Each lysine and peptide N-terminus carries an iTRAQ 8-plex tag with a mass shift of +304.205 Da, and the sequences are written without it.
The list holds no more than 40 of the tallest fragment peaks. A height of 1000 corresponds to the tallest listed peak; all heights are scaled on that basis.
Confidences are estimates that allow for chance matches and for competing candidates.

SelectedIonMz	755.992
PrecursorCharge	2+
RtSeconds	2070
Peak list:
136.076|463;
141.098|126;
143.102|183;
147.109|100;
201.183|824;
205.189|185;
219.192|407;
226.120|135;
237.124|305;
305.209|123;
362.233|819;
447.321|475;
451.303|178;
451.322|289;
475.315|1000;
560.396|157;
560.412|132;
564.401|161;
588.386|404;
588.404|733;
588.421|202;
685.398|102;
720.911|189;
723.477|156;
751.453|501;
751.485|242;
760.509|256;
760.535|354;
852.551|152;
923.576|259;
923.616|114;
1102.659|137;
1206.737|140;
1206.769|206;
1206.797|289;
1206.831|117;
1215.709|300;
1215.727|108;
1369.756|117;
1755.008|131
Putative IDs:
* AVYLVPLK, moderate
* AVLYVPLK, very low
The order of two neighbouring residues is in doubt.
Measured neutral mass: 1509.969 Da
Assignments for the leading candidate:
imm. Y 136.076
tag ion 305.209
a2 447.321
y1 451.322
b2 475.315
y2 564.401
a4 723.477
b4 751.453
y4 760.535

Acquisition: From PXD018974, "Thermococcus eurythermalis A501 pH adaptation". Sample species: Thermococcus eurythermalis. Sample details: strain: A501; material: cells; medium: Thermococcales rich medium; time: mid-exponential phase; mixed conditions: pH 4, pH 7 (control), pH 9; genome: CP008887-CP008888. The protein sample was treated with trypsin for digestion. Spectra were acquired on TripleTOF 5600.